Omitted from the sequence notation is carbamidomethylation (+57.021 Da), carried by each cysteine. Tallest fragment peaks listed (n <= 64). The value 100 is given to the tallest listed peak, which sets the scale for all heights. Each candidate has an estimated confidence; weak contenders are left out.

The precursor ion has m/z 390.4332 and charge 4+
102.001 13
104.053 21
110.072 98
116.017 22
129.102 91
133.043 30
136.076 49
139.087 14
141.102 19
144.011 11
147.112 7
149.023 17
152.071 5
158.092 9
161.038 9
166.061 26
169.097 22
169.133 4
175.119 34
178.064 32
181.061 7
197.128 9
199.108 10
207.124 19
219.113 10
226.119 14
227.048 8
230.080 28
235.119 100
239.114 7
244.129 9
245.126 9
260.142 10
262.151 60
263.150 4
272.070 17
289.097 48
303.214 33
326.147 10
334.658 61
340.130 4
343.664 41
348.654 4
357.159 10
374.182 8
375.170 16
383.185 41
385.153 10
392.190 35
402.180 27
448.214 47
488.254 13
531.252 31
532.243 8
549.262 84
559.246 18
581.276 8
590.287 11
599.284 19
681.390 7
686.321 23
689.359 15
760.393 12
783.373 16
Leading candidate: CQIMKDPHTGESR [secure, 99%]
Mods: only the fixed ones | Monoisotopic mass: 1557.7028 Da | Bonds covered: 8 of 12 | Taxon: Neurospora crassa
Peaks accounted for:
102.001 13 n/a
104.053 21 M immonium
110.072 98 H immonium
116.017 22 n/a
129.102 91 n/a
133.043 30 a1
136.076 49 n/a
139.087 14 n/a
141.102 19 n/a
144.011 11 n/a
147.112 7 n/a
149.023 17 n/a
152.071 5 n/a
158.092 9 y1-NH3
161.038 9 n/a
166.061 26 n/a
169.097 22 n/a
169.133 4 n/a
175.119 34 y1
178.064 32 n/a
181.061 7 n/a
197.128 9 n/a
199.108 10 n/a
207.124 19 PH-CO internal
219.113 10 n/a
226.119 14 n/a
227.048 8 n/a
230.080 28 n/a
235.119 100 PH internal
239.114 7 HT internal
244.129 9 KD internal
245.126 9 y2-NH3
260.142 10 MK internal
262.151 60 y2
263.150 4 n/a
272.070 17 b2-NH3
289.097 48 b2
303.214 33 n/a
326.147 10 n/a
334.658 61 y6-H2O++
340.130 4 n/a
343.664 41 y6++
348.654 4 n/a
357.159 10 n/a
374.182 8 a3
375.170 16 MKD internal
383.185 41 y7-H2O++
385.153 10 b3-NH3
392.190 35 y7++
402.180 27 b3
448.214 47 y4
488.254 13 IMKD internal
531.252 31 y5-H2O
532.243 8 n/a
549.262 84 y5
559.246 18 n/a
581.276 8 n/a
590.287 11 n/a
599.284 19 n/a
681.390 7 n/a
686.321 23 y6
689.359 15 n/a
760.393 12 n/a
783.373 16 y7

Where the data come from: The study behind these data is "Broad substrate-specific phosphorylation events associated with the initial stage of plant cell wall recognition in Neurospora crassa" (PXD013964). Organism: Neurospora crassa. The sample: strain: FGSC 2489; genotype: wild type; medium: Vogel's salts, pre-grown on 2% sucrose; treatment: glucomannodextrins; dose: 2 mM; time: 2 minute. The peptides result from digestion with trypsin. Measured on Q Exactive.